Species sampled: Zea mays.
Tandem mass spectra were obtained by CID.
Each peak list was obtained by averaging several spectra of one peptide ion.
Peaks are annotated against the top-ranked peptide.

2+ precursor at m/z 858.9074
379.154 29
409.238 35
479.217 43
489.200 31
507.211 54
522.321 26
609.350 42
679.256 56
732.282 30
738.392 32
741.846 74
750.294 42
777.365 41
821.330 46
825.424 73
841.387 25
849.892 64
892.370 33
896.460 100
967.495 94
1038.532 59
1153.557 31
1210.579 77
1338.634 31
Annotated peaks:
- y3, 409.238
- y4, 522.321
- y5, 609.350
- y6, 738.392
- y7, 825.424
- y8, 896.460
- y9, 967.495
- y10, 1038.532
- y11, 1153.557
- y12, 1210.579
- y14, 1338.634
- y16^2+, 741.846
- y17^2+, 777.365
- b4, 379.154
- b6, 507.211
- b8, 679.256
- b9, 750.294
- b10, 821.330
- b11, 892.370
- b6-18, 489.200
- b9-18, 732.282
- a6, 479.217
- precursor-18^2+, 849.892
Candidates:
- YAGSGAGDAAASESLYVK (0.99)
Molecular formula: C74H113N19O28
Monoisotopic mass: 1715.8002 Da